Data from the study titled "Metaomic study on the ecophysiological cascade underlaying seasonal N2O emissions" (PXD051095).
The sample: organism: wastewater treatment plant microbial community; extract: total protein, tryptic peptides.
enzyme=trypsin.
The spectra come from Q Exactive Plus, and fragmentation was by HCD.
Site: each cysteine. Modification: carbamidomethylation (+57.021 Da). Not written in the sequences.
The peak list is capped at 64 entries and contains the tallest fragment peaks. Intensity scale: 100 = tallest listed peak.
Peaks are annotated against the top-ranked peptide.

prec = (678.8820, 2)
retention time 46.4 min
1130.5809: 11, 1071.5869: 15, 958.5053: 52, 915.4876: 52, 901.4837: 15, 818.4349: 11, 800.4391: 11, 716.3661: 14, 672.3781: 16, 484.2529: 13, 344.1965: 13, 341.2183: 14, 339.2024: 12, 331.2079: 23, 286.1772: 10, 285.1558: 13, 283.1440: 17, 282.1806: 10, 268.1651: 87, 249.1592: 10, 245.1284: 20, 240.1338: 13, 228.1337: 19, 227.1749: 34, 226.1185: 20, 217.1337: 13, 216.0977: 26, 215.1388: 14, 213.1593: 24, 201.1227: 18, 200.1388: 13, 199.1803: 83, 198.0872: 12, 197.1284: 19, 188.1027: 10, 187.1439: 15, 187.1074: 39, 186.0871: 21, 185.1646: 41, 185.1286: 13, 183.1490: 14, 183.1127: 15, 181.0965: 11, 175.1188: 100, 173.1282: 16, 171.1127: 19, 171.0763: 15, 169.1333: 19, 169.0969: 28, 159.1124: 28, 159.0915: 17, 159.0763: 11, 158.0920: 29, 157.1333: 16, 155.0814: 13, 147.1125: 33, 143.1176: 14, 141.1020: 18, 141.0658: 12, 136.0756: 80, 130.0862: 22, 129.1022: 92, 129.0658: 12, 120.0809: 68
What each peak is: y1 (175.1188) | y3 (331.2079) | y6 (672.3781) | y7 (800.4391) | y8 (901.4837) | y9 (958.5053) | y10 (1071.5869) | b2 (187.1074) | b3 (286.1772) | y1-NH3 (158.0920) | b2-H2O (169.0969) | b3-H2O (268.1651) | a2 (159.1124) | internal NLG (285.1558)
Peptide call: VSVLGTQNNLGVR
Confidence: 0.99
Next best: nothing close
Molecular formula: C57H101N19O19
Theoretical neutral mass: 1355.7521 Da
Share of listed intensity explained: 29%
Protein: Leucine-binding protein domain-containing protein (BN381_130109, R4YZU0)
Measured neutral mass: 1355.749 Da
Termini: one end was not made by the enzyme
Order not fixed by the main ion series: V1-S2, N8-L10, G11-V12